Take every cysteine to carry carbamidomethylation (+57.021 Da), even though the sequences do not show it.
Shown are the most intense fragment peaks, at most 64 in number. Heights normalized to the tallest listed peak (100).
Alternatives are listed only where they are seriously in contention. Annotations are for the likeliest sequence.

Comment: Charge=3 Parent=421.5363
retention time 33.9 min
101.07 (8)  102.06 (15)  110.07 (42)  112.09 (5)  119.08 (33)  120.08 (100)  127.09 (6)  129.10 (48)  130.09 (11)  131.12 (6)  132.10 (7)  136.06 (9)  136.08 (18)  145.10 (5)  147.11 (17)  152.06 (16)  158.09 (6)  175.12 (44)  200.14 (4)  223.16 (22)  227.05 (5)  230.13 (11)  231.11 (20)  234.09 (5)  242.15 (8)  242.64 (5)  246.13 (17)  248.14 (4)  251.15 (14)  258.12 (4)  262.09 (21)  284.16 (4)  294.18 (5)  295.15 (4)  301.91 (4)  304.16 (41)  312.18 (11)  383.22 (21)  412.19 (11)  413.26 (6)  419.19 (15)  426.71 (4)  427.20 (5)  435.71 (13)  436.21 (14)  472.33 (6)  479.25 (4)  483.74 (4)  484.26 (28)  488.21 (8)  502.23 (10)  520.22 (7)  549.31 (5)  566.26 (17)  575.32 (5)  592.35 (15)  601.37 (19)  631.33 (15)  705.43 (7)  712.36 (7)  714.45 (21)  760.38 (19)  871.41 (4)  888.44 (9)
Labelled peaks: 175.12 -> y1 +R; 312.18 -> y2 +H; 383.22 -> y3 +A; 484.26 -> y4 +T; 242.64 -> y4++; 631.33 -> y5 +F; 760.38 -> y6 +E; 888.44 -> y7 +Q; 262.09 -> b2 +TC; 158.09 -> y1-NH3; 295.15 -> y2-NH3; 871.41 -> y7-NH3; 435.71 -> y7-H2O++; 436.21 -> y7-NH3++; 234.09 -> a2; 242.15 -> internal-IQ; 101.07 -> imm Q; 102.06 -> imm E; 110.07 -> imm H; 112.09 -> imm R-NH3; 120.08 -> imm F
Proposed peptide: TCIQEFTAHR (confidence 99%)
Elemental formula: C53H83N17O17S
Calculated monoisotopic mass: 1261.5874 Da
Mass error: -0.2 ppm
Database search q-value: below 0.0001
Protein: Striatin (STRN, O43815)
Measured neutral mass: 1261.587 Da
Order taken from the database: T1-C2

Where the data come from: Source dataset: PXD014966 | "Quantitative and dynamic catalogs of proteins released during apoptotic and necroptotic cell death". The biological source of the sample is Homo sapiens. Recorded for this sample: treatment: vehicle (DMSO); time: 7 h; method: label-free. The digesting enzyme was trypsin. Tandem mass spectra were obtained by HCD.